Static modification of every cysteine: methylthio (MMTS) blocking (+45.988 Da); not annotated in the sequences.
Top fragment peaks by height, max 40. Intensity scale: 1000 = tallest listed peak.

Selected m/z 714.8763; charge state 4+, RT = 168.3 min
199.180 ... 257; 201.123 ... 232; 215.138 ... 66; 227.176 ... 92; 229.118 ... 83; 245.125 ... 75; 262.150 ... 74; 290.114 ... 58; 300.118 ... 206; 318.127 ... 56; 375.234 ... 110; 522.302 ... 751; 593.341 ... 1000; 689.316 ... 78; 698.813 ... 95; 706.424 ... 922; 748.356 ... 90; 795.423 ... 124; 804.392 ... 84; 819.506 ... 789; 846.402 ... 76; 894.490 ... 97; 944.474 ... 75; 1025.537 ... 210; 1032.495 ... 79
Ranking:
1. EKDKYTDLAESDVLTESLILAFLSR	high
Modified residues: none; Molecular formula: C127H206N30O44; Explained intensity: 87%; Bonds covered: 7 of 24; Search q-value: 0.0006; Protein match: MIOREX complex component 12 (MRX12, P47084); Location: 436-460; Protein's organism: Saccharomyces cerevisiae; Observed mass: 2855.476 Da
Fragment assignments:
m/z 199.180: internal LI-CO
m/z 201.123: internal SL
m/z 215.138: internal LT
m/z 227.176: internal LI
m/z 229.118: internal DL
m/z 245.125: y2-NH3
m/z 262.150: y2
m/z 300.118: internal TES-H2O
m/z 318.127: internal TES
m/z 375.234: y3
m/z 522.302: y4
m/z 593.341: y5
m/z 689.316: b12-H2O²⁺
m/z 706.424: y6
m/z 748.356: b6-NH3
m/z 804.392: b14²⁺
m/z 819.506: y7
m/z 846.402: b15-NH3²⁺

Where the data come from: The sample derives from Saccharomyces cerevisiae. Sample details: material: whole cell lysate, affinity pulldown eluate; medium: YPD; time: mid-exponential phase. Peptides were produced with trypsin as the protease. Measured on Q Exactive.